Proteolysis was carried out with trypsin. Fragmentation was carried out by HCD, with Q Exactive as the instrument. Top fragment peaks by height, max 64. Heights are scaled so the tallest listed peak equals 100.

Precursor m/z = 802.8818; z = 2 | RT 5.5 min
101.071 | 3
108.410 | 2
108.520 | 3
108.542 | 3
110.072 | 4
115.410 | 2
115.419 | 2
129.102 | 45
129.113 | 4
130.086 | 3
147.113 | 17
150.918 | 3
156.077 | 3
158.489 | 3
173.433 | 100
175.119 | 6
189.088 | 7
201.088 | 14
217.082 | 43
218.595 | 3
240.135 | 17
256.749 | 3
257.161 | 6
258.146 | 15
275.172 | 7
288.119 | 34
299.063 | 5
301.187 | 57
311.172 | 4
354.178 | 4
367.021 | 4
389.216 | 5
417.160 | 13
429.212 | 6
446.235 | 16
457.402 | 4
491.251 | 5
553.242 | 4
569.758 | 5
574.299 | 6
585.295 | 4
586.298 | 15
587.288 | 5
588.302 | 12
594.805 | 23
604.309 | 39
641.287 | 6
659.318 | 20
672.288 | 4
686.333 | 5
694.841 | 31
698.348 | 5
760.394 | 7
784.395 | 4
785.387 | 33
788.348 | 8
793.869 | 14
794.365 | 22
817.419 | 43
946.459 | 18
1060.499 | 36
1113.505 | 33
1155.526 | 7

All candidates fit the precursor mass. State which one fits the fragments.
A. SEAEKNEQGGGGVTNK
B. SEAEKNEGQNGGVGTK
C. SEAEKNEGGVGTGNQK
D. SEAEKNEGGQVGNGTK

C, sequence SEAEKNEGGVGTGNQK. The b and y ions that match come to 11 for A, 12 for B, 16 for C and 12 for D.

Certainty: very strong
Peak identities: 101.071 -> imm Q, 129.102 -> y1-H2O, 130.086 -> y1-NH3, 147.113 -> y1, 189.088 -> a2, 201.088 -> int EA, 217.082 -> b2, 257.161 -> y2-H2O, 258.146 -> y2-NH3, 275.172 -> y2, 288.119 -> b3, 389.216 -> y3, 417.160 -> b4, 429.212 -> y4-NH3, 446.235 -> y4, 586.298 -> y6-H2O, 587.288 -> y6-NH3, 594.805 -> y12^2, 604.309 -> y6, 641.287 -> b6-H2O, 659.318 -> y13^2, 686.333 -> y14-NH3^2, 694.841 -> y14^2, 760.394 -> y8, 788.348 -> b7, 793.869 -> prec-H2O^2, 794.365 -> prec-NH3^2, 817.419 -> y9, 946.459 -> y10, 1060.499 -> y11